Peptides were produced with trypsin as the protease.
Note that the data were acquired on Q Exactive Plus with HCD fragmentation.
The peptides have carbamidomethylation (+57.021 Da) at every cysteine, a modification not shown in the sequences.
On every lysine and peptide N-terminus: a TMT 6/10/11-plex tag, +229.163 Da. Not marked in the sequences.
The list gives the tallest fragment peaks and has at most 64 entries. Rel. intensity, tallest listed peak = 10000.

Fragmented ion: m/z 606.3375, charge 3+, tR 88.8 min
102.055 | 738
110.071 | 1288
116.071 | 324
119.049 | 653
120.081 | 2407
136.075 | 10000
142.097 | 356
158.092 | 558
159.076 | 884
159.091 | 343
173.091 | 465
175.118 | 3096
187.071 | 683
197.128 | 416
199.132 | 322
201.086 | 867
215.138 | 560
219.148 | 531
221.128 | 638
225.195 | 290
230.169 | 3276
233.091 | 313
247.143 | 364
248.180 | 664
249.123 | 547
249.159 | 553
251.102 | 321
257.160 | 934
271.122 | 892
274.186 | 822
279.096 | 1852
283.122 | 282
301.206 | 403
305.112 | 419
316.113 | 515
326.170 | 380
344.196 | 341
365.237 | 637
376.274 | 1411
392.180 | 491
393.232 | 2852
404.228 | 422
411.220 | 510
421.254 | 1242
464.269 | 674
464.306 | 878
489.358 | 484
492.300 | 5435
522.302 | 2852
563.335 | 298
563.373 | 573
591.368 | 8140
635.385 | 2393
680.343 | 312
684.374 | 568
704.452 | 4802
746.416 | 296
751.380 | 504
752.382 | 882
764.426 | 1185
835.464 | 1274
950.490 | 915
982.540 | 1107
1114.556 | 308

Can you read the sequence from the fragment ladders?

The precursor is at m/z 606.3375, its charge is 3+, and its neutral mass is 1815.991 Da.

y series, reading in from the C-terminus, initial value water plus a proton (19.018):
y1 175.118: +156.100 = R
y2 274.186: +99.068 = V
y3 421.254: +147.068 = F
y4 522.302: +101.048 = T
y5 635.385: +113.083 = L/I
y6 764.426: +129.041 = E
y7 835.464: +71.038 = A
y8 950.490: +115.026 = D
Subtracting the last y ion from MH+: 866.51 = residues not identified by this step

Here is the b series, read from the N-terminus and starting from a proton (1.007):
b1 393.232: +392.225 = Y with the terminal +229.16
b2 492.300: +99.068 = V
b3 591.368: +99.068 = V
b4 704.452: +113.084 = L/I
b6 982.540: +278.088 = a gap consistent with D + Y, or M + M(+15.99)

From b 704.452, y 950.490 and the neutral mass: 163.06 = Y

The match is YVVLYDAELTFVR (calculated mass 1815.997 Da). Telling L from I takes more than these masses.

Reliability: 0.99
Peaks accounted for: 175.118 -> y(1); 274.186 -> y(2); 421.254 -> y(3); 522.302 -> y(4); 635.385 -> y(5); 764.426 -> y(6); 835.464 -> y(7); 950.490 -> y(8); 393.232 -> b(1); 492.300 -> b(2); 591.368 -> b(3); 704.452 -> b(4); 982.540 -> b(6); 158.092 -> y(1)-NH3; 257.160 -> y(2)-NH3; 404.228 -> y(3)-NH3; 746.416 -> y(6)-H2O; 365.237 -> a(1); 464.306 -> a(2); 563.373 -> a(3); 159.076 -> internal-DA-CO; 173.091 -> internal-AE-CO; 187.071 -> internal-DA; 197.128 -> internal-LT-H2O; 201.086 -> internal-AE; 215.138 -> internal-LT; 219.148 -> internal-FV-CO; 221.128 -> internal-TF-CO; 247.143 -> internal-FV; 249.123 -> internal-TF; 251.102 -> internal-YD-CO; 279.096 -> internal-YD; 316.113 -> internal-DAE; 392.180 -> internal-LYD; 102.055 -> immonium E; 120.081 -> immonium F; 136.075 -> immonium Y; 230.169 -> cleaved tag